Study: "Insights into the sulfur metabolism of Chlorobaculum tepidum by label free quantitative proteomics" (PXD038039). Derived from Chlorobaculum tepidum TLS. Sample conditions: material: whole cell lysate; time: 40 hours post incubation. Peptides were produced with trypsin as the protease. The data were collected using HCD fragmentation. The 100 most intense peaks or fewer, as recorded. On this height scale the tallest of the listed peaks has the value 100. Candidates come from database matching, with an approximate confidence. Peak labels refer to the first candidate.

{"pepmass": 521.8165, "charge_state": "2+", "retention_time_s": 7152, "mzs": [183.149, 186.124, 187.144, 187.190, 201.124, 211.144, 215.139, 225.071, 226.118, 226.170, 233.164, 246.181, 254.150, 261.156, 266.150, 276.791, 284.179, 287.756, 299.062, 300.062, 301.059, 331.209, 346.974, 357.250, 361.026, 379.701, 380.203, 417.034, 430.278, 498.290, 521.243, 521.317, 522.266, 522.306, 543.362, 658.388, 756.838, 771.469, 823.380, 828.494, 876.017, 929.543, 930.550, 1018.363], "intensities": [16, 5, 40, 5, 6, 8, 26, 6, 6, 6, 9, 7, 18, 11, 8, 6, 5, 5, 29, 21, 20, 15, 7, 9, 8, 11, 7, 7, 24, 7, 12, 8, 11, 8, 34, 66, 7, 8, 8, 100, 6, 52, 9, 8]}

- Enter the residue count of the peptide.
  Peptide length = 10 residues.

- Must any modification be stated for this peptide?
  No.

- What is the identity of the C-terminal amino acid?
  It is arginine (R).

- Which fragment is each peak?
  {"187.14": "a2", "215.14": "b2", "254.15": "b3-H2O", "331.21": "y3", "430.28": "y4", "543.36": "y5", "658.39": "y6", "771.47": "y7", "828.49": "y8", "929.54": "y9", "930.55": "y9 13C"}

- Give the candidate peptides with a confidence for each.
  ITGIDLVVGR
Confidence: 99%

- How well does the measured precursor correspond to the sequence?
  The computed m/z is 521.8164; the error is therefore +0.2 ppm.

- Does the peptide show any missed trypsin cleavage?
  Missed sites: 0.